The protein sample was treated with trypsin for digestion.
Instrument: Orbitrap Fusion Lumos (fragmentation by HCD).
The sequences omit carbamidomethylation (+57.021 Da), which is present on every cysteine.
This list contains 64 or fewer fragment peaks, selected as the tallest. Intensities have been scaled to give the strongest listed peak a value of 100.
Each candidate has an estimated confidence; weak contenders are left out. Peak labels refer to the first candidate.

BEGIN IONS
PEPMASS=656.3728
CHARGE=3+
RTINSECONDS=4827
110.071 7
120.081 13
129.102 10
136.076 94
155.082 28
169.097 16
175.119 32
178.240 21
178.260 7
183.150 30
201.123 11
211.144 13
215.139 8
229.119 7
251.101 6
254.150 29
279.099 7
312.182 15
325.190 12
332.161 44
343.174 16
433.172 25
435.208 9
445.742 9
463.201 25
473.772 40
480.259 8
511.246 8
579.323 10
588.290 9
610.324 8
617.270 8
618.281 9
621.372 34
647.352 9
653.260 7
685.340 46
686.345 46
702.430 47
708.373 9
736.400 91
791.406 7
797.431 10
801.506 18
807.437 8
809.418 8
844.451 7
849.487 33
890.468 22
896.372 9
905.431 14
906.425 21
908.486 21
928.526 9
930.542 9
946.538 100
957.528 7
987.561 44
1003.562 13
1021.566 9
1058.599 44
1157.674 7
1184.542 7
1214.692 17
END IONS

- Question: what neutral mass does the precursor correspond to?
  Applying (m/z − 1.00728) × 3 yields 1966.097 Da.

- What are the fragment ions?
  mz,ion
110.07,immonium H
136.08,immonium Y
175.12,y1
183.15,int IP-CO
201.12,int VT
211.14,int IP
215.14,int TI
229.12,int VE
445.74,b8-H2O^2+
473.77,y8^2+
480.26,b4
579.32,b5
621.37,y5
708.37,b6
736.40,y6
807.44,b7
849.49,y7
890.47,b8-H2O
908.49,b8
946.54,y8
1003.56,b9-H2O
1021.57,b9

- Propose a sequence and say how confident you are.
  DKHVVEVTIPLN(+0.98)GYILR
Reliability: 99%

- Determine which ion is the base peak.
  The identity of the m/z 946.538 peak is y8: the last 8 residues (PLNGYILR), charge 1+.